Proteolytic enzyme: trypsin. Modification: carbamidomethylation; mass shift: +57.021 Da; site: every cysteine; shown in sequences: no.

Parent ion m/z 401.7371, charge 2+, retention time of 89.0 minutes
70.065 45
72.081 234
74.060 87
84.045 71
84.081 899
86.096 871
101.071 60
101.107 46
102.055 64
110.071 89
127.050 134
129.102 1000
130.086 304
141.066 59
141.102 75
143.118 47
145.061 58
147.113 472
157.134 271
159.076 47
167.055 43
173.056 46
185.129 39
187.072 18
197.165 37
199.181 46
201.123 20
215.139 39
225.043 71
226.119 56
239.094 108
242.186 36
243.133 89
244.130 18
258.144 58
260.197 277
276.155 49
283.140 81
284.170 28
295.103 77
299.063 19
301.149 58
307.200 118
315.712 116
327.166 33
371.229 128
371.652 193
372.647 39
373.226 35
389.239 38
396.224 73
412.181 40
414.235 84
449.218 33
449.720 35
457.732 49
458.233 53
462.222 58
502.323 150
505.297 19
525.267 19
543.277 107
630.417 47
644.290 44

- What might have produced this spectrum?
  GDKIEIK [near certain]

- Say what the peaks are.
  129.102	y1-H2O
84.081	imm. K-NH3
86.096	imm. L/I
147.113	y1
130.086	y1-NH3
260.197	y2
502.323	y4
371.229	y3-H2O
307.200	y5-NH3 2+
315.712	y5 2+
543.277	b5
414.235	b4
283.140	b3-H2O
396.224	b4-H2O
84.045	imm. E-H2O
102.055	imm. E
301.149	b3
145.061	a2
630.417	y5
173.056	b2
101.107	imm. K
389.239	y3
242.186	y2-H2O
373.226	y6 2+
525.267	b5-H2O

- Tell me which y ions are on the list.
  y1, y2, y3, y4, y5 and y6.